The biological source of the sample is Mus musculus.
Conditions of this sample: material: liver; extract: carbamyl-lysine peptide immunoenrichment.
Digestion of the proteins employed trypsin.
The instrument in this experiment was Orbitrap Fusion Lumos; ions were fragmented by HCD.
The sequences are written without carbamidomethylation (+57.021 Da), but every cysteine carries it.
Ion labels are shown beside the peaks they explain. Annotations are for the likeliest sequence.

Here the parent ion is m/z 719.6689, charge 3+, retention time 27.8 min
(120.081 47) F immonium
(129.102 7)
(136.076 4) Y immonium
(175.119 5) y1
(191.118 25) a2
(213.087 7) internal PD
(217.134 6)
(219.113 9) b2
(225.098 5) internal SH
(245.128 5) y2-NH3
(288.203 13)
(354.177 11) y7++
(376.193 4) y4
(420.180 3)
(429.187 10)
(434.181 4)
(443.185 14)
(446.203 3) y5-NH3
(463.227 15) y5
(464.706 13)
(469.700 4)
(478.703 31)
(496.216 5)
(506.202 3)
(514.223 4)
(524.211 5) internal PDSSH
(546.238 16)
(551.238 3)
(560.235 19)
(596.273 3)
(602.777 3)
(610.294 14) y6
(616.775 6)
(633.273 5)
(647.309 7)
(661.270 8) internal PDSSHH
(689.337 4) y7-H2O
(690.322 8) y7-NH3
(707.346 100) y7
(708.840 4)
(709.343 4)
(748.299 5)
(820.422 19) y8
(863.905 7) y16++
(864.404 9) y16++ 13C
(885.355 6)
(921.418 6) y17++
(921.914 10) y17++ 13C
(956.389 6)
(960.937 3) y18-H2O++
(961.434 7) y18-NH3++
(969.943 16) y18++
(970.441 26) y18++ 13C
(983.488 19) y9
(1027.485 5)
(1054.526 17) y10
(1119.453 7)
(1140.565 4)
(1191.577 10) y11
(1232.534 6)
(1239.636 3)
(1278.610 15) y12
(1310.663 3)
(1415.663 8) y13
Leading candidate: FAPDSSHHSHAYLPFSGGSR (99%)
PTMs: none
Formula: C96H133N29O29
Error: +1.1 ppm
Matched intensity: 66%
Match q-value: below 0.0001
From protein: Cytochrome P450 4A14 (Cyp4a14, O35728)
Position in protein: 433-452
Organism: Mus musculus
Neutral mass: 2155.985 Da
Order not shown by the fragments: F1-A2, S5-H7, G17-S19